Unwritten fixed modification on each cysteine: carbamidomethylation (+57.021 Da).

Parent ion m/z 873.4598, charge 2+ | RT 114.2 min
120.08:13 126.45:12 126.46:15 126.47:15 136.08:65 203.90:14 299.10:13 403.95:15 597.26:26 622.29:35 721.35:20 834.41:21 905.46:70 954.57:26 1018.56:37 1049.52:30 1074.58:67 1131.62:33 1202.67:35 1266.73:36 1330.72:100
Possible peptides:
1. DGSGVGAALIALVAAGM[Oxidation]EK, probability 90%
Modifications: oxidation on M17
Calculated mass: 1744.9029 Da
Share of listed intensity explained: 58%
Bonds covered: 8 of 18
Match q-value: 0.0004
From protein: glucokinase (SMACR_01265, A0A8S8ZXR2)
Protein's organism: Sordaria macrospora
Neutral mass: 1744.905 Da
Peak identities:
y6	622.29
y7	721.35
y9	905.46
y10	1018.56
y11	1131.62
y12	1202.67
y14	1330.72
b15	1266.73
b4-H2O	299.10
b8-H2O	597.26

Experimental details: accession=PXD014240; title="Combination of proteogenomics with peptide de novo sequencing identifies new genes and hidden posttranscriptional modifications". Species: Sordaria macrospora. Sample details: strain: R19027 (wild type); genotype: wild type; genome: PRJNA391581; material: mycelium; time: 7 days; medium: BMM liquid medium; method: trypsin digestion, pH 8. Protein cleavage by trypsin.